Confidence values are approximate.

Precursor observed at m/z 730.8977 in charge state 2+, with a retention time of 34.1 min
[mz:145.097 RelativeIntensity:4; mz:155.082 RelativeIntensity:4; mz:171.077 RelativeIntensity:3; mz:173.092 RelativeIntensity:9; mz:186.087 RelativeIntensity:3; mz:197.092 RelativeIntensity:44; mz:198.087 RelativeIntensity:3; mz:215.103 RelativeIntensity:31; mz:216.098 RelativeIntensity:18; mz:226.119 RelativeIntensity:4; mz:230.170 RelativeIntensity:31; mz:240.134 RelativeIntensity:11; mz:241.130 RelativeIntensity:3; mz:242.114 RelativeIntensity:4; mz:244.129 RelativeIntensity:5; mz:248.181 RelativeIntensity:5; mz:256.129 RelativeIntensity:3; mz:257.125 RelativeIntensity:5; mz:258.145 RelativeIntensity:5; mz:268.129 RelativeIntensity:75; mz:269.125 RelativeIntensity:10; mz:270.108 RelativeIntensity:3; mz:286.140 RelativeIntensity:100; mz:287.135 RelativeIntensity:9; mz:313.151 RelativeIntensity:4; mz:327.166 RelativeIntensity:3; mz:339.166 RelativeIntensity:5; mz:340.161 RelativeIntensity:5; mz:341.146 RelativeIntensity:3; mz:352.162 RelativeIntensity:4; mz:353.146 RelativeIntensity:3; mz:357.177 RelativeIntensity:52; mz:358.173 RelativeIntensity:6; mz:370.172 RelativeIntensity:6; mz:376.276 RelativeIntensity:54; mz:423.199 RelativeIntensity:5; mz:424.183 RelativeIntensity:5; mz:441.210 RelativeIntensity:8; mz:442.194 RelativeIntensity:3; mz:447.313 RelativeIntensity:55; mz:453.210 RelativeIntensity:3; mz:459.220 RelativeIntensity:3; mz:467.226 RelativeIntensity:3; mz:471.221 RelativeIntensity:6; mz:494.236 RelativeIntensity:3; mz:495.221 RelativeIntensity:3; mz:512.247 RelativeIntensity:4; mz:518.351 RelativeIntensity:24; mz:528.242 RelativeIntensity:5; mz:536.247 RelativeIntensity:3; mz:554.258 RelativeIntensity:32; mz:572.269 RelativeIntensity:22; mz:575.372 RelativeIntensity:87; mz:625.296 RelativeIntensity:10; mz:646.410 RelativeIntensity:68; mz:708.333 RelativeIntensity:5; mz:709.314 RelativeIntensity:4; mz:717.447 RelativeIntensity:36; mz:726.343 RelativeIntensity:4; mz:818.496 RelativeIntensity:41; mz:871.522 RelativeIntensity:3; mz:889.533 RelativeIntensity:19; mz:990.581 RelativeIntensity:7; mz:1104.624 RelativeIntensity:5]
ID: [Acetyl]-ATAANTATAAGAAK[TMT6plex], probability 0.99
Calculated monoisotopic mass: 1459.7834 Da | Mass error: -1.7 ppm | Intensity explained: 89% | Bonds covered: 12 of 13 | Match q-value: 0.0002 | Protein: Staphylococcal nuclease domain-containing protein 1 (Tudor-SN, Q9W0S7) | Taxon: Drosophila melanogaster | Measured neutral mass: 1459.781 Da
Peak assignments:
145.097,int. TA-CO
155.082,int. TA-H2O
173.092,int. TA
186.087,int. AN
197.092,b2-H2O+
198.087,int. NT-H2O
215.103,b2+
216.098,int. NT
226.119,int. TAA-H2O
230.170,tag ion
244.129,int. TAA
257.125,int. AAN
258.145,a3+
268.129,b3-H2O+
269.125,int. ANT-H2O
286.140,b3+
287.135,int. ANT
339.166,b4-H2O+
357.177,b4+
358.173,int. TAAN
376.276,y1+
447.313,y2+
453.210,b5-H2O+
471.221,b5+
518.351,y3+
554.258,b6-H2O+
572.269,b6+
575.372,y4+
625.296,b7-H2O+
646.410,y5+
717.447,y6+
726.343,b8-H2O+
818.496,y7+
871.522,y8-H2O+
889.533,y8+
990.581,y9+
1104.624,y10+

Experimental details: Source species: Drosophila melanogaster. Sample conditions: run type: fraction series; strain: w1118; material: thorax (skeletal muscle), male; mixed conditions: age 1 week and 8 weeks; fraction: 2. Protease for the digest: trypsin. These are HCD spectra acquired on Orbitrap Fusion.